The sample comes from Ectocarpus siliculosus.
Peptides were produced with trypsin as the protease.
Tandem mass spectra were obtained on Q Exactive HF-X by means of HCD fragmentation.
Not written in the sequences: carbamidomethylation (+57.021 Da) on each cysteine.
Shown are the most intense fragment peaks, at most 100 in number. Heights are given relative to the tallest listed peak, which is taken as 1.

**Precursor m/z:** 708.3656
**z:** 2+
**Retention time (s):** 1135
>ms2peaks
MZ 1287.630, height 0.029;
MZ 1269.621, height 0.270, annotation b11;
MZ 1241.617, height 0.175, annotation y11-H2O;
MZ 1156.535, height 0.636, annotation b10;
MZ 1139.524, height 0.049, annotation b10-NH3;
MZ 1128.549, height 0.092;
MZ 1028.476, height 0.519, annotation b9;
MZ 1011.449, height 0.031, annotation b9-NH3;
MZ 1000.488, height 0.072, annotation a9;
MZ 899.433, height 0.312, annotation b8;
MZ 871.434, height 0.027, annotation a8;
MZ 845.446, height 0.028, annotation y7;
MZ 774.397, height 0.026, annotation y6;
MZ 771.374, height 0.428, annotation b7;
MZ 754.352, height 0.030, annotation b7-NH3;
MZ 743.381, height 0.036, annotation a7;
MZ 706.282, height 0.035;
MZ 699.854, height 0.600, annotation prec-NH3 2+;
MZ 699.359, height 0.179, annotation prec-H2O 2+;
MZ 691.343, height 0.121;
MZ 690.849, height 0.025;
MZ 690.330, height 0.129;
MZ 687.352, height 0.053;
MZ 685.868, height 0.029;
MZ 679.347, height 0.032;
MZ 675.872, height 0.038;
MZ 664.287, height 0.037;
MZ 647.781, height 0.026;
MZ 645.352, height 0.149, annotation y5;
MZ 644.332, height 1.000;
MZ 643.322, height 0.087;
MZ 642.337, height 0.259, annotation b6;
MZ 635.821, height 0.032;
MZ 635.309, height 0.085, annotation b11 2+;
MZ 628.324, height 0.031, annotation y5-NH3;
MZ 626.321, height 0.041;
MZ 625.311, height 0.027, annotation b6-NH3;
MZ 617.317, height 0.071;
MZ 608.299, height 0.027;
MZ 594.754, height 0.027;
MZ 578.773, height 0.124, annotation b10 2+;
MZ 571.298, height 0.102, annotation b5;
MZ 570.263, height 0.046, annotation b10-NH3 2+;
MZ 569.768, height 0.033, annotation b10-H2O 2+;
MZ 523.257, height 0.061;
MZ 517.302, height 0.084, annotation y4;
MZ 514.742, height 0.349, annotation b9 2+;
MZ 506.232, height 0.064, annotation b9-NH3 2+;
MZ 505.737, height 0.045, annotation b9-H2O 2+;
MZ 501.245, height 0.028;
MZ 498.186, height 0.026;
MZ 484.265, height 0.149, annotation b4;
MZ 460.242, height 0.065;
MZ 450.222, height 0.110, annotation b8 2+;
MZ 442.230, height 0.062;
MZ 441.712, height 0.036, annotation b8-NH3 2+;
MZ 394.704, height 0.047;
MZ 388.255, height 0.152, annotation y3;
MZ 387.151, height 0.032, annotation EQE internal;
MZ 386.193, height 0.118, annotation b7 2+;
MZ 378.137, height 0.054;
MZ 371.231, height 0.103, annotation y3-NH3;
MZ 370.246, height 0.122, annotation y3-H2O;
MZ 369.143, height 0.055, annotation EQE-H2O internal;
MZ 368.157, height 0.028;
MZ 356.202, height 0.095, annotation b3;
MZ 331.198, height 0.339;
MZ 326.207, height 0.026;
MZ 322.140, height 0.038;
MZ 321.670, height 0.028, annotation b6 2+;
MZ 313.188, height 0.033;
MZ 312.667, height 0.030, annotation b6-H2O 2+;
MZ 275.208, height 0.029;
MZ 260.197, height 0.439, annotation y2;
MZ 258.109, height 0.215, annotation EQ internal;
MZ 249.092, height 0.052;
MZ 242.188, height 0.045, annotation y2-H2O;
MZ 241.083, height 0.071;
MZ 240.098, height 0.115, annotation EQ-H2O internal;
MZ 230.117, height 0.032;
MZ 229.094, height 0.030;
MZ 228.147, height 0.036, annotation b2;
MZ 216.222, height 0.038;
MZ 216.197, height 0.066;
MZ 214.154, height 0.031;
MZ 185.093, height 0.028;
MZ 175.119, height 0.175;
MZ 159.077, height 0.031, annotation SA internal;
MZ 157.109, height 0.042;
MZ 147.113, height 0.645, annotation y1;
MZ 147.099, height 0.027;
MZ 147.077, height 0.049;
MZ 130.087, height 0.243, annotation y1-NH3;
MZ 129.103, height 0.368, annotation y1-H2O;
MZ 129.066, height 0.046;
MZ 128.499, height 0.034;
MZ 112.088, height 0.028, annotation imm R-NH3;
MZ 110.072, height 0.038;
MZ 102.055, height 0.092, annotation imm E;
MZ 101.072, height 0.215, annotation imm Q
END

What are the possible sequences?
RAQQSAEQEQIK - very high

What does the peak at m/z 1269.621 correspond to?
m/z 1269.621 = b11; the first 11 residues (RAQQSAEQEQI), charge 1+.

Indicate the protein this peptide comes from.
Uncharacterized protein (Esi_0256_0031, D7FTS0), residues 149 to 160.

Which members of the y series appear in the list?
y1, y2, y3, y4, y5, y6 and y7.